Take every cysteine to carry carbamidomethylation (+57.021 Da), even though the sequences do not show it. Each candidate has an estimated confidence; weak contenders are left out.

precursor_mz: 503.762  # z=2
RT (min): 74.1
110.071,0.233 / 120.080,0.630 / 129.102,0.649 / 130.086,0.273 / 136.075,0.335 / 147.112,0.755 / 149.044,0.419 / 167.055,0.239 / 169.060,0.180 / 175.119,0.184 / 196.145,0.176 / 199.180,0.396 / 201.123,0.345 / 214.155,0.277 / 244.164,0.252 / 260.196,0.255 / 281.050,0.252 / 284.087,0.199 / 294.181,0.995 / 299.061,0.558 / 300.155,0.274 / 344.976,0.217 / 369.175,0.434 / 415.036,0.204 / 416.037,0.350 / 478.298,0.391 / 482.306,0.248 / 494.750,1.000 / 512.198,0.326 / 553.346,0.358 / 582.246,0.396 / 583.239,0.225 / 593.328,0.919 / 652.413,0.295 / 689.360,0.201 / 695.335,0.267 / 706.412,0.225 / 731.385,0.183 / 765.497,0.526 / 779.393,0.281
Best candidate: QGDIDAIFK
P(correct): 0.99
Molecular formula: C45H71N11O15 | Calculated mass: 1005.5131 Da | Backbone bonds with an ion: 5 of 8 | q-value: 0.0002 | Peptide ends: one end was not made by the enzyme | Order not fixed by the main ion series: Q1-D3, A6-I7
Explained peaks:
  294.181 y2
  593.328 y5
  147.112 y1
  129.102 y1-H2O
  120.080 imm. F
  582.246 b6-H2O
  478.298 y4
  512.198 b5-NH3
  300.155 int(IDA)
  130.086 y1-NH3
  695.335 b7-H2O
  583.239 b6-NH3
  706.412 y6
  284.087 b3-NH3
  169.060 b2-NH3

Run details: The sample is from Cricetulus griseus. The protease used was trypsin. Fragmentation: HCD; instrument: Orbitrap Eclipse.